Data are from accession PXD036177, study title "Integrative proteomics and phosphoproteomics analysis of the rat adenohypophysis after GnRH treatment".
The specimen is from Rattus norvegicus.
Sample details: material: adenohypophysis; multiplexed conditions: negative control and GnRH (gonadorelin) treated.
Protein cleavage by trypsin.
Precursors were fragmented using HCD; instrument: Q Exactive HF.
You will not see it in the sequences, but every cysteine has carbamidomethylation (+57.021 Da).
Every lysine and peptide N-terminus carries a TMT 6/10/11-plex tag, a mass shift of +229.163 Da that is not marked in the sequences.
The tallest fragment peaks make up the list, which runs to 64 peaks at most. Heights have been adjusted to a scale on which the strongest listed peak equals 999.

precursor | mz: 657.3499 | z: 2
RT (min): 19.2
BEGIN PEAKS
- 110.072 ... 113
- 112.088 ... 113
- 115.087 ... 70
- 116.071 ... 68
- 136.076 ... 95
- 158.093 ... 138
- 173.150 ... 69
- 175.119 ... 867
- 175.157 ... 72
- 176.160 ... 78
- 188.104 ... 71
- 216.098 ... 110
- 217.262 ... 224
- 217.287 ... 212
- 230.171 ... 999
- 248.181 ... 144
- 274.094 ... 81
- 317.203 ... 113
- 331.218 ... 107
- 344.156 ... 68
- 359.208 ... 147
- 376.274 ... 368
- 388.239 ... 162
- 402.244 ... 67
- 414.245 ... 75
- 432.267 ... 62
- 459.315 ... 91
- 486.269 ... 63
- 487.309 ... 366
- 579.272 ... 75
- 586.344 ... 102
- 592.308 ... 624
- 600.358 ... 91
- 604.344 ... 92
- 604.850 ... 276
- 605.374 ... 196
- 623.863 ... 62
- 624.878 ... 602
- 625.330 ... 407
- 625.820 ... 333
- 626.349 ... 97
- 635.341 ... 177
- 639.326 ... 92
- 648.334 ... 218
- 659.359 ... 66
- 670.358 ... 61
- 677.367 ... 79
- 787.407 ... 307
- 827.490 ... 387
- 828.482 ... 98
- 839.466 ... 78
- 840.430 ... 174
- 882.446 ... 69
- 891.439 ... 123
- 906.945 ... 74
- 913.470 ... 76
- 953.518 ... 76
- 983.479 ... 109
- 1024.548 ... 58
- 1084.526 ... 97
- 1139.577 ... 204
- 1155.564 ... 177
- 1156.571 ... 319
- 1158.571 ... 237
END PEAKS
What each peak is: 175.119 -> y1 | 983.479 -> y9 | 331.218 -> b1 | 432.267 -> b2 | 677.367 -> b5 | 840.430 -> b6 | 953.518 -> b7 | 1024.548 -> b8 | 1139.577 -> b9 | 158.093 -> y1-17 | 344.156 -> y3-17 | 659.359 -> b5-18 | 112.088 -> imm(R-17) | 136.076 -> imm(Y) | 230.171 -> cleaved tag
Peptide: TTTGSYIAN[+0.9840]R
Reliability: 99%
Molecular formula: C53[13C]4H93N14[15N]O20; Calculated monoisotopic mass: 1312.6826 Da; Bonds covered: 7 of 9; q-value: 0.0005; Observed mass: 1312.685 Da